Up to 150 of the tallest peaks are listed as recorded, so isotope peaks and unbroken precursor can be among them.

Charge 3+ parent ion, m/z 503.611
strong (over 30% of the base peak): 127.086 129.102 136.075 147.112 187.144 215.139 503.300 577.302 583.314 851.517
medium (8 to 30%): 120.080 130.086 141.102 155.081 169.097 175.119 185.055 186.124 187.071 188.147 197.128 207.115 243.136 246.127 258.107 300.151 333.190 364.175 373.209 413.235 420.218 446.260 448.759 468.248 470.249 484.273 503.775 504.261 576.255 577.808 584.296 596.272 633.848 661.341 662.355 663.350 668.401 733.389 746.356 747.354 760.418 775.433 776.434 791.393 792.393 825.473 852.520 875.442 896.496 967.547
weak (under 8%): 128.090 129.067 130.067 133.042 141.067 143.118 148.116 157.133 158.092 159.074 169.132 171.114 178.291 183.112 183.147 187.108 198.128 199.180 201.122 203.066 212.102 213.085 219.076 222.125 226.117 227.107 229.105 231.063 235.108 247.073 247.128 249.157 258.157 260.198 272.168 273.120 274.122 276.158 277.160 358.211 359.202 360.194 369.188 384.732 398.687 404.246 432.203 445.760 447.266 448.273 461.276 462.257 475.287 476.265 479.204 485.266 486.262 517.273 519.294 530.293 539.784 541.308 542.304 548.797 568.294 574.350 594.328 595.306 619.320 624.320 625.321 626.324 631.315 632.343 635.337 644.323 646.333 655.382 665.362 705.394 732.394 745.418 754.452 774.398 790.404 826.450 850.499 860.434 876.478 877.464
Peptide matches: {"ELIGEAAGK[Carbamidomethyl]LHTGR": "70%"}
Neutral mass: 1507.811 Da
Annotated peaks: 158.092 = y1-17, 175.119 = y1, 215.139 = a2, 243.136 = b2, 258.107 = GEA internal, 333.190 = y3, 384.732 = y6^2, 413.235 = b4, 448.759 = y8^2, 470.249 = y4, 484.273 = y9^2, 539.784 = y10-18^2, 548.797 = y10^2, 568.294 = y11-18^2, 577.302 = y11^2, 577.808 = y11^2 13C, 595.306 = b6-18, 633.848 = y12^2, 825.473 = y7, 896.496 = y8, 967.547 = y9

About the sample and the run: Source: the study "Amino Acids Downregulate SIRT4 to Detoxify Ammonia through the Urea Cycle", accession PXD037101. Species sampled: Mus musculus. The sample: material: liver; extract: carbamyl-lysine peptide immunoenrichment. Proteins were digested with trypsin. Which instrument and fragmentation? Orbitrap Fusion Lumos and HCD.